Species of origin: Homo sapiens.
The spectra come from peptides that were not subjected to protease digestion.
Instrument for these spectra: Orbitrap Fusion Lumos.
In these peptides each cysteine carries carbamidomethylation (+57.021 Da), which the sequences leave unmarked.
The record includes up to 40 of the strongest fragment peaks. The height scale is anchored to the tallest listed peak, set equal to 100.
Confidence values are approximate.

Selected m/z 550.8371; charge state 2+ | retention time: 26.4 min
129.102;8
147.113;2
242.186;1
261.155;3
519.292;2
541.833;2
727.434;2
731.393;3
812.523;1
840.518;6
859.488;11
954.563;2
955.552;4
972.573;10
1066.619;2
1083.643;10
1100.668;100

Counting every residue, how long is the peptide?
The peptide has 9 residues.

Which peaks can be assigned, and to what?
147.113 (y1+), 261.155 (y2+), 731.393 (y6+), 859.488 (y7+), 972.573 (y8+), 242.186 (b2+), 727.434 (b6+), 840.518 (b7+), 954.563 (b8+), 129.102 (y1-H2O+), 955.552 (y8-NH3+), 812.523 (a7+), 541.833 (prec-H2O++), 1100.668 (prec+)

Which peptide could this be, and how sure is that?
KLKEEVINK 0.99